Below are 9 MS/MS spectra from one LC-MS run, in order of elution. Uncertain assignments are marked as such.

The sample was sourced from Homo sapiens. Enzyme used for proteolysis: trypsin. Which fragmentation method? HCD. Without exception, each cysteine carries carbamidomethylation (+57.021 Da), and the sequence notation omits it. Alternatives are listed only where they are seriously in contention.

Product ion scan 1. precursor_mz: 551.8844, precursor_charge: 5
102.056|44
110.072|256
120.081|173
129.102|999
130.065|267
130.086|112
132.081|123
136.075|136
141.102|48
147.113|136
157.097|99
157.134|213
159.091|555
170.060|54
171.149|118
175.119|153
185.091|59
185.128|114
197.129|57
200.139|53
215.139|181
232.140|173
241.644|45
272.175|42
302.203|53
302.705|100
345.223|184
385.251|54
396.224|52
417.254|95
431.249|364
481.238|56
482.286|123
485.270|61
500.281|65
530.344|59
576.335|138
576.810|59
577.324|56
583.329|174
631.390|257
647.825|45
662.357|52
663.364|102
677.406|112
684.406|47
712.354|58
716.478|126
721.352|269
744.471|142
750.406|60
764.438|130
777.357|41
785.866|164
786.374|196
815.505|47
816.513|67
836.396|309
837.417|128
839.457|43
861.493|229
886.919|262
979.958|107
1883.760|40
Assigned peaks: 159.091 = W immonium, 836.396 = y14 2+, 721.352 = y12 2+, 886.919 = y15 2+, 110.072 = H immonium, 786.374 = y13 2+ 13C, 345.223 = y3, 583.329 = y5, 120.081 = b3-H2O 2+, 232.140 = y2, 785.866 = y13 2+, 175.119 = y1, 482.286 = y4, 979.958 = y16 2+, 500.281 = b5, 576.810 = y10 2+, 712.354 = y12-H2O 2+, 481.238 = y12 3+, 200.139 = b2, 684.406 = b7, 241.644 = y4 2+, 102.056 = E immonium, 777.357 = y13-NH3 2+
ID: AKGDKIAIWTTECENREAVTHIGR
Probability correct: 99%
Competing matches: none found
Molecular formula: C117H191N37O38S
Calculated mass: 2754.3871 Da
Precursor error: -0.6 ppm
From protein: Eukaryotic translation initiation factor 4E (EIF4E, P06730)
Residues whose order the peaks leave open: A1-K2, G3-K5, I6-A7, C13-E14, N15-V19

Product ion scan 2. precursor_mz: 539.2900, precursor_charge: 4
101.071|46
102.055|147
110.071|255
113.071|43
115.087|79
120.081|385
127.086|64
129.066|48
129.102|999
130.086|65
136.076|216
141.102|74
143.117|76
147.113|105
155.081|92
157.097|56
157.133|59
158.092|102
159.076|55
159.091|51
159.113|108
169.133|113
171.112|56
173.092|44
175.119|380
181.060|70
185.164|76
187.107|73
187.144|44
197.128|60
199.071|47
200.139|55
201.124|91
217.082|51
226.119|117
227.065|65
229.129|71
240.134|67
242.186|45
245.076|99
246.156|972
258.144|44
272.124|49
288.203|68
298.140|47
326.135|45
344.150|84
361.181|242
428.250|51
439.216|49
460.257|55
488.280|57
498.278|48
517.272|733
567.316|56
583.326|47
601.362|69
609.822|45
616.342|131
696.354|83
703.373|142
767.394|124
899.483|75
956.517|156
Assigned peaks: 129.102 = internal-VG-CO, 246.156 = y2, 517.272 = y5, 175.119 = y1, 361.181 = y3, 956.517 = y10, 102.055 = a1, 703.373 = y7, 616.342 = y6, 767.394 = b7-H2O, 169.133 = internal-PV-CO, 159.113 = internal-VS-CO, 158.092 = y1-NH3, 245.076 = b2, 155.081 = internal-GP, 344.150 = b3, 696.354 = b6-H2O, 143.117 = internal-AV-CO, 899.483 = y9, 187.107 = internal-VS, 229.129 = y2-NH3, 240.134 = internal-KE-H2O, 227.065 = b2-H2O, 127.086 = internal-GP-CO, 197.128 = internal-PV, 157.097 = internal-VG, 171.112 = internal-AV, 567.316 = b5-H2O, 460.257 = y4, 217.082 = a2, 428.250 = internal-KEAV, 272.124 = internal-GVD, 439.216 = b4-H2O, 326.135 = b3-H2O, 242.186 = internal-LK, 258.144 = internal-KE
ID: EDVLKEAVAN[Deamidated]KGPVSVGVDAR
Probability correct: 95%
Competing matches: none found
Molecular formula: C92H156N26O33
Calculated mass: 2153.1328 Da
Precursor error: -0.9 ppm
From protein: Cathepsin S (CTSS, P25774)
Residues whose order the peaks leave open: E1-D2, L4-K11, P13-V14

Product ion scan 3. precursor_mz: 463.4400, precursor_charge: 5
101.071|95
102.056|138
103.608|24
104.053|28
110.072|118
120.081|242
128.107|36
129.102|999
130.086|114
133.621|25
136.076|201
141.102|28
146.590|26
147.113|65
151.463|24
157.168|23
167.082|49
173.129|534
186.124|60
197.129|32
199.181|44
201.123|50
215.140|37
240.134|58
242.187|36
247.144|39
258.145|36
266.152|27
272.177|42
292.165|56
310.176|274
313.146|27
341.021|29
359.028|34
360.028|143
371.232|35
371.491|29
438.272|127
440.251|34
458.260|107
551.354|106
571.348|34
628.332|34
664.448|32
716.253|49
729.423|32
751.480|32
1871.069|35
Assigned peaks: 129.102 = y1-H2O, 173.129 = a2, 310.176 = y2, 136.076 = Y immonium, 102.056 = E immonium, 438.272 = y3, 130.086 = y1-NH3, 458.260 = b4, 551.354 = y4, 101.071 = Q immonium, 147.113 = y1, 292.165 = y2-H2O, 201.123 = b2, 371.232 = internal-LKE, 571.348 = b5, 440.251 = b4-H2O, 751.480 = y6, 664.448 = y5, 104.053 = M immonium
ID: SLKELQEMDKDDESLIKYK selected as M+1
Probability correct: 90%
Competing matches: none found
Molecular formula: C100H166N24O36S
Calculated mass: 2311.1617 Da
From protein: Rho GDP-dissociation inhibitor 2 (ARHGDIB, P52566)
Residues whose order the peaks leave open: S1-L2, K3-E4, Q6-E13

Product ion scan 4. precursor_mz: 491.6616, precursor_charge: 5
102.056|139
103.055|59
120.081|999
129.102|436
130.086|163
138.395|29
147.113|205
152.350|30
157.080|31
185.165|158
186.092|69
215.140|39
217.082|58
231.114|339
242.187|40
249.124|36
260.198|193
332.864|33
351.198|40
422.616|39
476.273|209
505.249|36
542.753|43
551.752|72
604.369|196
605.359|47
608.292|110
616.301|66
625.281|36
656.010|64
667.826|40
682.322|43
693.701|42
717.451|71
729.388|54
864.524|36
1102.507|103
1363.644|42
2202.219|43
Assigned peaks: 120.081 = F immonium, 129.102 = y1-H2O, 476.273 = y4, 147.113 = y1, 604.369 = y5, 260.198 = y2, 130.086 = y1-NH3, 102.056 = a1, 717.451 = y6, 656.010 = y16 3+, 217.082 = internal-SE, 693.701 = y17 3+, 242.187 = y2-H2O, 249.124 = a2, 864.524 = y7
ID: EFVISDRKELEEDFIKSELK
Probability correct: 90%
Competing matches: none found
Molecular formula: C110H176N26O37
Calculated mass: 2453.2690 Da
Precursor error: +1.1 ppm
From protein: Coactosin-like protein (COTL1, Q14019)
Residues whose order the peaks leave open: E1-V3, S5-D13, S17-E18

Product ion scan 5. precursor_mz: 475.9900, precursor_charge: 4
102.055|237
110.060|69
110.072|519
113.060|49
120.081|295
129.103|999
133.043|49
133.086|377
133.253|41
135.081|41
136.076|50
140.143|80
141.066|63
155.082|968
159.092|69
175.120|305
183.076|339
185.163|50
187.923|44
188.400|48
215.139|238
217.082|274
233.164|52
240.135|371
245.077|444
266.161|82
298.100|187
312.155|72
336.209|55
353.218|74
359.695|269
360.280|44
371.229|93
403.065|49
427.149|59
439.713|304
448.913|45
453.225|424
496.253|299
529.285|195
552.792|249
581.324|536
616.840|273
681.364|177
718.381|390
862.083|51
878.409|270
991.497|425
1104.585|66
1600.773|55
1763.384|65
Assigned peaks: 155.082 = a2, 581.324 = y4, 110.072 = H immonium, 245.077 = internal-DE, 991.497 = y7, 453.225 = y3, 718.381 = y5, 240.135 = y5 3+, 183.076 = b2, 175.120 = y1, 439.713 = y6 2+, 496.253 = y7 2+, 120.081 = F immonium, 217.082 = internal-DE-CO, 616.840 = y9 2+, 878.409 = y6, 359.695 = y5 2+, 552.792 = y8 2+, 102.055 = E immonium, 298.100 = b3, 681.364 = y10 2+, 371.229 = internal-IEK, 266.161 = internal-HK, 353.218 = internal-IEK-H2O, 1104.585 = y8, 427.149 = b4, 133.043 = C(cam) immonium
ID: [Gln->pyro-Glu]-QADEIEKILCHKFMR
Probability correct: 99%
Competing matches: none found
Molecular formula: C83H133N23O24S2
Calculated mass: 1899.9335 Da
Precursor error: -1.4 ppm
From protein: Actin-related protein 2/3 complex subunit 4 (ARPC4, P59998)
Residues whose order the peaks leave open: Q1-A2, F13-M14

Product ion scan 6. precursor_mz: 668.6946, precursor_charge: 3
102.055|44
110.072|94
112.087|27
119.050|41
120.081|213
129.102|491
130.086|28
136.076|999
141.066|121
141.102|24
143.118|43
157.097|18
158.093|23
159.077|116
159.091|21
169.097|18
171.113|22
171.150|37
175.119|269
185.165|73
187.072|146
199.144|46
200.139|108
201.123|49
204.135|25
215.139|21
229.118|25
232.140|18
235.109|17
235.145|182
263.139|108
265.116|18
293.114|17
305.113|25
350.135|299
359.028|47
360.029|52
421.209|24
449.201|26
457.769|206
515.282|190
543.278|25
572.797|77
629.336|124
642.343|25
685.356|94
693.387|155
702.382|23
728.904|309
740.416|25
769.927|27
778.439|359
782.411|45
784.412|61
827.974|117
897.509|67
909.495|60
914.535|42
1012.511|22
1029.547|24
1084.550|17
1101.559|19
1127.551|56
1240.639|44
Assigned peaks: 136.076 = Y immonium, 778.439 = y13 2+, 728.904 = y12 2+, 350.135 = b3, 175.119 = y1, 457.769 = y7 2+, 515.282 = y8 2+, 235.145 = internal-YV-CO, 693.387 = y11 2+, 187.072 = b2, 629.336 = y10 2+, 827.974 = y14 2+, 159.077 = a2, 263.139 = internal-YV, 200.139 = internal-AK, 685.356 = y5-NH3, 572.797 = y9 2+, 897.509 = y7-NH3, 909.495 = y15 2+, 1127.551 = y9-NH3, 201.123 = internal-LD-CO, 199.144 = internal-VV, 102.055 = E immonium, 1240.639 = y10-NH3, 143.118 = internal-VA-CO, 914.535 = y7, 171.150 = internal-VV-CO, 112.087 = R-NH3 immonium, 769.927 = y13-NH3 2+, 449.201 = b4, 229.118 = internal-LD, 421.209 = a4, 158.093 = y1-NH3, 702.382 = y5, 171.113 = internal-VA, 159.091 = W immonium, 265.116 = internal-EY-CO, 293.114 = internal-EY
ID: GEYVVAKLDDLVNWARR
Probability correct: 99%
Competing matches: none found
Molecular formula: C90H142N26O26
Calculated mass: 2003.0589 Da
Precursor error: +1.6 ppm
From protein: NADH dehydrogenase [ubiquinone] iron-sulfur protein 7, mitochondrial (NDUFS7, O75251)
Residues whose order the peaks leave open: G1-E2, L11-V12, N13-R16

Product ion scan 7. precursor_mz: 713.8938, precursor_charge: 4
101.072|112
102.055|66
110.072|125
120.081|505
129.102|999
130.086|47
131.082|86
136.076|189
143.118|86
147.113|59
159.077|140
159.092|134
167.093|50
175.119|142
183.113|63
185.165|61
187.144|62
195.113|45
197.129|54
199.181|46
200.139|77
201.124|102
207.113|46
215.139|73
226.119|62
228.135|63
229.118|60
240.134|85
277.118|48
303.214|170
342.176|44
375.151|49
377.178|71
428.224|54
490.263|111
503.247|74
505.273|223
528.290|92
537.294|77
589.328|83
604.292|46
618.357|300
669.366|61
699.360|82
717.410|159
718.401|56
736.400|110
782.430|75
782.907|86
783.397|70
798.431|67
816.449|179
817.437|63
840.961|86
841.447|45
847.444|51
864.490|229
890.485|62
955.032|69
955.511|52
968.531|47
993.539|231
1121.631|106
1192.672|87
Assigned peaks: 129.102 = y1-H2O, 120.081 = F immonium, 618.357 = y5, 993.539 = y8, 864.490 = y7, 505.273 = y4, 816.449 = b8, 303.214 = y2, 159.077 = b2, 101.072 = Q immonium, 1121.631 = y9, 201.124 = internal-IS, 528.290 = b10-H2O 2+, 1192.672 = y10, 131.082 = a2, 782.907 = y13-NH3 2+, 840.961 = y14 2+, 699.360 = b7-H2O, 200.139 = internal-AK, 537.294 = b10 2+, 503.247 = b5, 215.139 = internal-TL, 798.431 = b8-H2O, 102.055 = E immonium, 228.135 = internal-VQ, 183.113 = internal-IS-H2O, 187.144 = internal-TL-CO, 890.485 = y15 2+, 229.118 = internal-EV, 147.113 = y1, 197.129 = internal-TL-H2O, 375.151 = b4, 277.118 = internal-EF, 130.086 = y1-NH3, 604.292 = b6, 342.176 = internal-VQN
ID: TGTDKTLVKEVVQNFAKEFVISDRK
Probability correct: 99%
Competing matches: none found
Molecular formula: C127H210N34O40
Calculated mass: 2851.5444 Da
Precursor error: +0.6 ppm
From protein: Coactosin-like protein (COTL1, Q14019)
Residues whose order the peaks leave open: T1-G2, T3-D4, L7-V8, K9-E10, V12-F15, F19-V20, S22-D23

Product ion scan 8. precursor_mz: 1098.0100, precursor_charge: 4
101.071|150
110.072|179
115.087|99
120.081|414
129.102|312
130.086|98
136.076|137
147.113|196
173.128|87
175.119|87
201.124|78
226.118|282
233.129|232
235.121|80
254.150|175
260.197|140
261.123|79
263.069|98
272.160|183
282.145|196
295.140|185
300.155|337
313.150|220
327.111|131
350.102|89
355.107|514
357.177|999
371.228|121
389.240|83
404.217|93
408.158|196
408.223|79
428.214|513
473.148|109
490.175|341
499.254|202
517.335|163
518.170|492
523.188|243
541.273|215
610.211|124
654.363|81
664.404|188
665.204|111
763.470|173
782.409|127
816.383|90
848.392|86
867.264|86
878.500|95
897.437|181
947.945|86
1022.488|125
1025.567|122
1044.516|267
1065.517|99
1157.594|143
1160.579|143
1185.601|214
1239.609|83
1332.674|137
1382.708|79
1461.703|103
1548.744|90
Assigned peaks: 357.177 = internal-DQL, 355.107 = b3-NH3, 518.170 = b4-NH3, 120.081 = F immonium, 129.102 = y1-H2O, 1044.516 = y9, 313.150 = internal-SPQ, 541.273 = y5, 147.113 = y1, 295.140 = internal-SPQ-H2O, 272.160 = internal-ISA, 897.437 = y8, 110.072 = H immonium, 254.150 = internal-ISA-H2O, 101.071 = Q immonium, 1160.579 = y20 2+, 1157.594 = y10, 136.076 = Y immonium, 782.409 = y7, 130.086 = y1-NH3, 404.217 = y4, 1548.744 = y28 2+, 1239.609 = y22 2+, 654.363 = y6, 1382.708 = y12-NH3, 201.124 = y2-NH3
ID: CNPYMDSPQSIGFQ[Deamidated]ATISAPHMHAYALELLFDQLHEGAK
Probability correct: 35%
Competing matches: CNPYMDSPQSIGFQATISAPHMHAYALELLFDQLHEGAK selected as M+1 [25%]; CNPYMDSPQ[Deamidated]SIGFQATISAPHMHAYALELLFDQLHEGAK [20%]; CN[Deamidated]PYMDSPQSIGFQATISAPHMHAYALELLFDQLHEGAK [10%]
From protein: Protein-L-isoaspartate(D-aspartate) O-methyltransferase (PCMT1, P22061)

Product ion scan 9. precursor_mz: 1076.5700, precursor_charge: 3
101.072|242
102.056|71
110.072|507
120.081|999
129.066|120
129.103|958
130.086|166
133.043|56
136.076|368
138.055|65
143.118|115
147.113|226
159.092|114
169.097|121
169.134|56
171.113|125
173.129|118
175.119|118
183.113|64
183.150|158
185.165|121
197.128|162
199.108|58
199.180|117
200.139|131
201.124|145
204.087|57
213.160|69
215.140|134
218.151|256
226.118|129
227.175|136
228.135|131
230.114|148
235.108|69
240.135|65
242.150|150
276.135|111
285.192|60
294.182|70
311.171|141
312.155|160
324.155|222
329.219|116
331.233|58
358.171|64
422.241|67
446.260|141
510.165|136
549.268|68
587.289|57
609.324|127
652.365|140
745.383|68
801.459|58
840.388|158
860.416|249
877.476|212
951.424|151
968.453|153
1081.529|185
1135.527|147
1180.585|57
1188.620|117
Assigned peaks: 120.081 = F immonium, 129.103 = y1-H2O, 136.076 = Y immonium, 218.151 = y2, 101.072 = Q immonium, 147.113 = y1, 324.155 = internal-PPE, 877.476 = b9, 1081.529 = y9, 130.086 = y1-NH3, 312.155 = internal-PVD, 840.388 = y7, 968.453 = y8, 951.424 = y8-NH3, 201.124 = y2-NH3, 446.260 = y4, 652.365 = b6, 510.165 = internal-CAYD, 200.139 = y2-H2O, 226.118 = internal-PGA, 609.324 = y5, 1188.620 = b12, 329.219 = b3, 102.056 = E immonium, 294.182 = internal-VPP, 549.268 = internal-PPEPGA, 422.241 = internal-PGAPV, 358.171 = internal-TQQ, 331.233 = y3, 1180.585 = y10, 133.043 = C(cam) immonium
ID: KTVPPEPGAPVDFQLLTQQVIQCAYDIAK selected as M+1
Probability correct: 90%
Competing matches: none found
Molecular formula: C146H232N36O44S
Calculated mass: 3225.6744 Da
From protein: ARF GTPase-activating protein GIT1 (GIT1, Q9Y2X7)
Residues whose order the peaks leave open: K1-V3, P4-E6, P7-A9, P10-D12, F13-Q19, C23-A24